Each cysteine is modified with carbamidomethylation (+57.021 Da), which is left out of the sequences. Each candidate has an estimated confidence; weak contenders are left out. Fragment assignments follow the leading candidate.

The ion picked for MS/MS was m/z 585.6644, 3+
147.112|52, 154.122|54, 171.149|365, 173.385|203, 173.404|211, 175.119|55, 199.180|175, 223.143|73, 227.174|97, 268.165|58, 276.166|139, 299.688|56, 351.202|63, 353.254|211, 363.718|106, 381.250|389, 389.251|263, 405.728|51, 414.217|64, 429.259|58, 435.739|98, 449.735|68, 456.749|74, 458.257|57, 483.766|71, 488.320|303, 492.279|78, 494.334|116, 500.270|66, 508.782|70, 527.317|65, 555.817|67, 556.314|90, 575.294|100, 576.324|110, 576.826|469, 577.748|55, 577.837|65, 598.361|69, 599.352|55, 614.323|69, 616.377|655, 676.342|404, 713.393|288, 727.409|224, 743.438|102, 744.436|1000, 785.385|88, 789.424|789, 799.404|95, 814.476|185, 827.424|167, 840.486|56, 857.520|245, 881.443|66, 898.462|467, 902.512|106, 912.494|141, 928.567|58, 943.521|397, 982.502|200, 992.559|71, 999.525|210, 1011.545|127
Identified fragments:
m/z 175.119: y1
m/z 276.166: y2
m/z 389.251: y3
m/z 488.320: y4
m/z 616.377: y5
m/z 744.436: y6
m/z 857.520: y7
m/z 429.259: y7²⁺
m/z 527.317: b5
m/z 598.361: b6
m/z 827.424: b8
m/z 414.217: b8²⁺
m/z 898.462: b9
m/z 449.735: b9²⁺
m/z 1011.545: b10
m/z 599.352: y5-NH3
m/z 299.688: y5-H2O²⁺
m/z 727.409: y6-NH3
m/z 363.718: y6-H2O²⁺
m/z 840.486: y7-NH3
m/z 881.443: b9-NH3
ID: VKDAIADNALQQVLTR
Confidence: 99%
Theoretical neutral mass: 1753.9686 Da
Explained intensity: 39%
Bonds covered: 10 of 15
Source protein: Isocitrate dehydrogenase [NADP] (icd2, A0A0D8FUQ2)
Organism: Ferrimicrobium acidiphilum
Stretches of unproven order: V1-I5, D7-N8

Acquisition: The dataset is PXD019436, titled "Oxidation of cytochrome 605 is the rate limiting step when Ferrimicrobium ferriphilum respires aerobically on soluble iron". The sample was obtained from Ferrimicrobium acidiphilum DSM 19497. Sample details: run type: fraction series; strain: DSM 19497; material: cells; fraction: basic reverse phase fraction 11. Proteins were proteolysed with trypsin. The spectra come from Orbitrap Fusion, and fragmentation was by HCD.